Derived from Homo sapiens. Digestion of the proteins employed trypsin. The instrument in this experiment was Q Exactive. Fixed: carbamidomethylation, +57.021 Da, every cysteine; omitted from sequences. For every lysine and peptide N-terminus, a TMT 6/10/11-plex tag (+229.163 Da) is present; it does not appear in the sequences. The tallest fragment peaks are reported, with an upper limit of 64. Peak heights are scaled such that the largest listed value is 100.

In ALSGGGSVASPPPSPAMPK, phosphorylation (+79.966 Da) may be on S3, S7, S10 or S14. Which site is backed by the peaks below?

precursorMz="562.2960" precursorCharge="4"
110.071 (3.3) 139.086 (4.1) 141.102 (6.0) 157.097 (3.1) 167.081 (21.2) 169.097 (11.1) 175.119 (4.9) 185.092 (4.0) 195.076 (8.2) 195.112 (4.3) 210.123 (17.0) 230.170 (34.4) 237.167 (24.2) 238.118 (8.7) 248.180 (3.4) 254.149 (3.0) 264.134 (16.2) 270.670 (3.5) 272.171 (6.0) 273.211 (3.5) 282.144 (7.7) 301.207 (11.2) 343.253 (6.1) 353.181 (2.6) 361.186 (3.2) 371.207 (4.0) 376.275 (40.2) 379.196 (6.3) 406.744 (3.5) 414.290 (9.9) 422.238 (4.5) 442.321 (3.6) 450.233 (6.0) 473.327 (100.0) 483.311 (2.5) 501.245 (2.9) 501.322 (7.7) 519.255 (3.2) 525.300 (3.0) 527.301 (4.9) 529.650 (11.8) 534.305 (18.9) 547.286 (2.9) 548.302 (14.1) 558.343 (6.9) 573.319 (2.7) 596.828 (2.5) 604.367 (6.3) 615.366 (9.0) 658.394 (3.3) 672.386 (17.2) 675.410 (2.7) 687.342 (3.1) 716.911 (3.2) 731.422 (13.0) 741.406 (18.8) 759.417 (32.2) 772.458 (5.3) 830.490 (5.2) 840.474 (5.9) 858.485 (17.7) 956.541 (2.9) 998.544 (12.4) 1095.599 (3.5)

Modification at S10 explains b7 at 759.417 and b8 at 858.485; modification at S7 does not. Placement on S10 fits y8 2+ at 527.301 and y7 at 956.541; placement on S14 does not. The observation of b6 at 672.386, b7 at 759.417 and b8 at 858.485 is consistent with S10 and inconsistent with S3. The answer is S10, corresponding to ALSGGGSVAS(ph)PPPSPAMPK.

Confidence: 99%
Ion assignments: 141.102 (int PA-CO), 157.097 (int PS-CO), 167.081 (int PS-H2O), 169.097 (int PA), 185.092 (int PS), 195.112 (int PP), 230.170 (whole tag), 237.167 (y2 2+), 264.134 (int PPS-H2O), 273.211 (a1), 282.144 (int PPS), 301.207 (b1), 353.181 (int PSPA), 376.275 (y1), 379.196 (int PPPS), 414.290 (b2), 450.233 (int PPSPA), 473.327 (y2), 483.311 (b3-H2O), 501.322 (b3), 527.301 (y8 2+), 547.286 (int PPPSPA), 558.343 (b4), 604.367 (y3), 615.366 (b5), 672.386 (b6), 675.410 (y4), 731.422 (a7), 741.406 (b7-H2O), 759.417 (b7), 772.458 (y5), 830.490 (a8), 840.474 (b8-H2O), 858.485 (b8), 956.541 (y7), 998.544 (b10-H3PO4), 1095.599 (b11-H3PO4)